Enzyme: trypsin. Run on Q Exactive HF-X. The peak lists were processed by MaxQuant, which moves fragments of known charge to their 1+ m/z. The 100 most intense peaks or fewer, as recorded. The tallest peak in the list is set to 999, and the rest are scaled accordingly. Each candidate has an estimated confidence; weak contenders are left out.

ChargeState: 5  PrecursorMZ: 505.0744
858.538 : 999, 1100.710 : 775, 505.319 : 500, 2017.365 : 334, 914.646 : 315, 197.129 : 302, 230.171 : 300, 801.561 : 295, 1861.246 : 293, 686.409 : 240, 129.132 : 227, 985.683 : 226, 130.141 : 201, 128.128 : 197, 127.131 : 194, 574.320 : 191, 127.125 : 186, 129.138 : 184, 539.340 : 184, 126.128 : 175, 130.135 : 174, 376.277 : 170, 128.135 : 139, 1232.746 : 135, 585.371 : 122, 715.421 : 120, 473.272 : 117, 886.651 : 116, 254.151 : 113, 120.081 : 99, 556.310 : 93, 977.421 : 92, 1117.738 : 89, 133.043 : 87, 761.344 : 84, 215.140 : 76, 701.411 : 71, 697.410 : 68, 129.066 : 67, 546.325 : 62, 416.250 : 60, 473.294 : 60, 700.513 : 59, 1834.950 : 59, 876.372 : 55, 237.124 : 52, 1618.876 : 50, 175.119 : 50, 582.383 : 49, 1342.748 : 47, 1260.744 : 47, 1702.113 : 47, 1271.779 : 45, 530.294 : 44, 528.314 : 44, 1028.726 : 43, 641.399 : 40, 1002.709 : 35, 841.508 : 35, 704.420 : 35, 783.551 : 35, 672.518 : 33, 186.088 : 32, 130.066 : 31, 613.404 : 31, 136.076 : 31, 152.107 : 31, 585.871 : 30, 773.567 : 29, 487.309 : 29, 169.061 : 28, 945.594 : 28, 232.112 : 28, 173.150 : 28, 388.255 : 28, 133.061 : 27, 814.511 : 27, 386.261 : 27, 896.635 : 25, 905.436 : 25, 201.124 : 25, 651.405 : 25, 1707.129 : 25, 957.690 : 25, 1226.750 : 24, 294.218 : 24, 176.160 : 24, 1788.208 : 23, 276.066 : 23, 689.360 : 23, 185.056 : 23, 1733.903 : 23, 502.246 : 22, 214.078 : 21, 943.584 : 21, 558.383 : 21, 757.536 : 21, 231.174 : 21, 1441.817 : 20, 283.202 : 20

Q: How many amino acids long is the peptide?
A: Length: 17 residues.

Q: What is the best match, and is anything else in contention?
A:
* [TMT6plex]-WGTLTDC[Carbamidomethyl]VVMRDPQTK[TMT6plex]R (almost certain)

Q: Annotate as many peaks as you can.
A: 126.13: reporter ion, 127.13: reporter ion, 127.13: reporter ion, 128.13: reporter ion, 128.14: reporter ion, 129.13: reporter ion, 129.14: reporter ion, 130.14: reporter ion, 130.14: reporter ion, 133.04: imm. C(cam), 175.12: y1, 230.17: intact tag, 231.17: intact tag iso1, 388.26: a1, 416.25: b1, 473.27: b2, 502.25: VMRD internal, 546.33: a3, 556.31: b3-H2O, 574.32: b3, 841.51: y5-NH3, 858.54: y5, 1342.75: y9-NH3, 1441.82: y10-NH3, 1618.88: y11, 1733.90: y12, 1834.95: y13

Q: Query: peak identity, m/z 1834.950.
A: Ion y13 is the peak at m/z 1834.950: the last 13 residues (TDCVVMRDPQTKR), charge 1+.

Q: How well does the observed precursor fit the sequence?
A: Expected m/z 505.0742; deviation +0.4 ppm.

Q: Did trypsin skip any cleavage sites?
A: 2, located after R11 and K16.